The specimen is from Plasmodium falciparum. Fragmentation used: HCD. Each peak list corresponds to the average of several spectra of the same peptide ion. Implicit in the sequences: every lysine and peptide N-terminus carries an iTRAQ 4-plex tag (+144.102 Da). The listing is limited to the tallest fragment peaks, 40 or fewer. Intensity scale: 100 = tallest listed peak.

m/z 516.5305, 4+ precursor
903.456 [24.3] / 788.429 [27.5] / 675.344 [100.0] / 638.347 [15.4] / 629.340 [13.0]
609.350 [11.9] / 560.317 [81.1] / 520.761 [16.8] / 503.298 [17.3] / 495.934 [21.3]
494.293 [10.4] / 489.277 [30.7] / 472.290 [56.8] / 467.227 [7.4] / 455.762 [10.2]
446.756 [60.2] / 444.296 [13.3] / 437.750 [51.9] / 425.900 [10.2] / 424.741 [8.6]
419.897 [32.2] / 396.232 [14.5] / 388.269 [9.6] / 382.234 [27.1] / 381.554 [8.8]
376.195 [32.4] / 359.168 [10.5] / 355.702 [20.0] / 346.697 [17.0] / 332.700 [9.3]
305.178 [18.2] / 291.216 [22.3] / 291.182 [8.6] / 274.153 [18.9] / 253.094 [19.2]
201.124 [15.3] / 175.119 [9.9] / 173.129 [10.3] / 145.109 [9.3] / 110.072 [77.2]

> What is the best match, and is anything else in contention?
- EVVHTVTLHDIDAINSR (confident)

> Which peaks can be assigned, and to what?
y1: 175.119
y3: 376.195
y4: 489.277
y5: 560.317
y6: 675.344
y7: 788.429
y8: 903.456
y9^2: 520.761
b1: 274.153
b3: 472.290
b4: 609.350
b4^2: 305.178
b5^2: 355.702
b7^2: 455.762
b10^2: 638.347
b10^3: 425.900
y3-NH3: 359.168
b5-H2O^2: 346.697
b6-H2O^2: 396.232
b7-H2O^2: 446.756
b8-H2O^2: 503.298
b10-H2O^2: 629.340
a3: 444.296
int(TV-CO): 173.129
int(TV): 201.124
int(HD): 253.094
int(TLHD): 467.227
imm H: 110.072
tag ion: 145.109

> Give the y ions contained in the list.
y1, y3, y4, y5, y6, y7, y8 and y9.